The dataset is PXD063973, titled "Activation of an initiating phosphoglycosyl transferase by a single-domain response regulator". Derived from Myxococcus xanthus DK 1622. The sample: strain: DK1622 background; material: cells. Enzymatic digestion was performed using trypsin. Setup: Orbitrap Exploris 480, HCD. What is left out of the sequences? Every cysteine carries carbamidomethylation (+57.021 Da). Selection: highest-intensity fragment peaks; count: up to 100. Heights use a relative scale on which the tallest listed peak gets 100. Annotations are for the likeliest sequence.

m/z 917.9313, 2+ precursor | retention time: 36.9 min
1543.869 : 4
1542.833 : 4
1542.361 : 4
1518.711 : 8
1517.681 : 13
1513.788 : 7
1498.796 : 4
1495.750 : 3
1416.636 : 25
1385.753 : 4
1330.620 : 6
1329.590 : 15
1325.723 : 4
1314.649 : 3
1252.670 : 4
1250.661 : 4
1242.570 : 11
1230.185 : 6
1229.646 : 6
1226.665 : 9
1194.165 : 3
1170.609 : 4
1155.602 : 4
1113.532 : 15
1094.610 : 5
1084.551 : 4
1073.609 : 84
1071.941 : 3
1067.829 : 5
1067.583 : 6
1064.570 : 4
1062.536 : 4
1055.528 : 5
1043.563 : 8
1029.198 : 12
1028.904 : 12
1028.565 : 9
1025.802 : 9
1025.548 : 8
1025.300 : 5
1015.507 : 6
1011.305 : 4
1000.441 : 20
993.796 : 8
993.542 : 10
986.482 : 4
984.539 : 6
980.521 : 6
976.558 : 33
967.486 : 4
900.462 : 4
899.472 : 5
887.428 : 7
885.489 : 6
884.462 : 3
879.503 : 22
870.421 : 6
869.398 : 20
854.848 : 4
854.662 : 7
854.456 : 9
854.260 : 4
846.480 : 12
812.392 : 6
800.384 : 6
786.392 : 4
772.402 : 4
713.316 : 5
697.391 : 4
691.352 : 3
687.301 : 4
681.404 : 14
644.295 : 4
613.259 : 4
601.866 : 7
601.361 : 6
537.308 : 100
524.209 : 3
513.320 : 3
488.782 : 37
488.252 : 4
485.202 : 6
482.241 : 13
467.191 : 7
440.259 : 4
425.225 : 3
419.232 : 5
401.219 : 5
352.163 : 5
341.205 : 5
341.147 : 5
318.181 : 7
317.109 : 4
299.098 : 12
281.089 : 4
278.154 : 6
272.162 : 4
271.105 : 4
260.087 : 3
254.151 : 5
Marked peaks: y12 at 1416.636 | y7 at 869.398 | y8 at 1000.441 | y11 at 1329.590 | y9 at 1113.532 | y4 at 482.241 | y13 at 1517.681 | y10 at 1242.570 | b3 at 318.181 | y2 at 278.154 | b4 at 419.232 | b4-H2O at 401.219 | b5-H2O at 488.252 | y3 at 425.225
Possible peptides:
1. FGLTSSELMNCIGFMK (99%)
Mods: only the fixed ones
Calculated monoisotopic mass: 1833.8463 Da
Error: +0.9 ppm
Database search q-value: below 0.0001
Protein: Biosynthetic arginine decarboxylase (speA, Q1D8R4)
Location: 244-259
Protein's organism: Myxococcus xanthus
Stretches of unproven order: F1-L3, N10-I12, M15-K16